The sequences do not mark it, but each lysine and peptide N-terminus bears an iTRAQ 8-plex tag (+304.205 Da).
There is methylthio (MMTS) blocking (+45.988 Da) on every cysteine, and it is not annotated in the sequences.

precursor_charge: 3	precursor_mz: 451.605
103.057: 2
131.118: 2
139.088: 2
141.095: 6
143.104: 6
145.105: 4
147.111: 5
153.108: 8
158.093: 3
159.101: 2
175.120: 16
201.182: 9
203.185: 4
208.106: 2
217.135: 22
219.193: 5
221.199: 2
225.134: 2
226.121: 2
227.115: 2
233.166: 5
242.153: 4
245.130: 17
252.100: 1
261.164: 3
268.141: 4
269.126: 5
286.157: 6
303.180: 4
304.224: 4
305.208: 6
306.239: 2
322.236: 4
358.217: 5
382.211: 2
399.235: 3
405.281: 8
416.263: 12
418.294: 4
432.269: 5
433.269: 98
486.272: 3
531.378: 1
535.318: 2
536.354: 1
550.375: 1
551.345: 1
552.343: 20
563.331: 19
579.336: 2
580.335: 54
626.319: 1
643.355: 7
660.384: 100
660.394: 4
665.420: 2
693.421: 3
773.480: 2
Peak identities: 158.093 [y1-NH3+], 175.120 [y1+], 217.135 [PF-CO internal], 245.130 [PF internal], 303.180 [y2+], 399.235 [y3-NH3+], 405.281 [a1+], 416.263 [y3+], 433.269 [b1+], 486.272 [PFLQ internal], 552.343 [a2+], 563.331 [y4+], 580.335 [b2+], 643.355 [y5-NH3+], 660.384 [y5+], 665.420 [a3+], 693.421 [b3+], 773.480 [y6+]
Best match: QFLPFLQR
Confidence in the match: almost certain
Formula: C58[13C]7H101N16[15N]O14
Bonds covered: 7 of 7
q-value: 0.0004
Species: Homo sapiens
Precursor neutral mass: 1351.793 Da
Order not shown by the fragments: none

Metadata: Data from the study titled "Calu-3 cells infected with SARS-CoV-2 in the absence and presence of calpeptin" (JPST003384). The biological source of the sample is Homo sapiens. Conditions of this sample: strain: Calu-3; material: cells. The sample was digested using trypsin. Instrument for these spectra: TripleTOF 5600.